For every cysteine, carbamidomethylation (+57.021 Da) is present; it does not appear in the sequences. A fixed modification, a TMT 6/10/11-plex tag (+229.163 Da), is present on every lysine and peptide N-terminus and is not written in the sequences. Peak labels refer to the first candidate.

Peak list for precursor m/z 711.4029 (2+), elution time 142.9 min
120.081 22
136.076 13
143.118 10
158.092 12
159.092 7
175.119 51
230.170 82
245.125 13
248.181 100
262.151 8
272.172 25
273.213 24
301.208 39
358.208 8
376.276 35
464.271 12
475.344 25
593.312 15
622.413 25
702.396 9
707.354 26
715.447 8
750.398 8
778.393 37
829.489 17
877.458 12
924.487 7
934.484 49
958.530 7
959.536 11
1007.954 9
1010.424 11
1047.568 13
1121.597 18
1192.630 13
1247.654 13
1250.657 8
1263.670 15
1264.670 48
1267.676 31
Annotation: 175.119 [y_1 +R] | 262.151 [y_2 +S] | 715.447 [y_7] | 829.489 [y_8 +N] | 958.530 [y_9 +E] | 1121.597 [y_10 +Y] | 301.208 [b_1 +A] | 464.271 [b_2 +Y] | 593.312 [b_3 +E] | 707.354 [b_4 +N] | 778.393 [b_5 +A] | 877.458 [b_6 +V] | 934.484 [b_7 +G] | 1047.568 [b_8 +I] | 158.092 [y_1-NH3] | 245.125 [y_2-NH3] | 358.208 [y_3-NH3] | 273.213 [a_1] | 750.398 [a_5] | 702.396 [precursor-H2O++] | 136.076 [immonium Y] | 230.170 [whole tag]
Likeliest peptide: AYENAVGILSR (confidence 0.99)
Modifications: only the fixed ones
Precursor error: +2.5 ppm
Intensity explained: 54%
Bonds covered: 10 of 10
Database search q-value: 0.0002
Protein: Golgin subfamily A member 3 (GOLGA3, Q08378)
Protein positions: 998-1008
Protein's organism: Homo sapiens
Stretches of unproven order: none

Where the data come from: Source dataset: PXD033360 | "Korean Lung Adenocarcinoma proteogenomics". The specimen is from Homo sapiens. Experimental condition: material: lung tissue; clinical group: never-smoker lung adenocarcinoma without EGFR or ALK alteration; extract: tryptic peptides, high-pH reversed-phase fraction, global proteome; fraction: 19. Digested with trypsin. These are HCD spectra acquired on Q Exactive.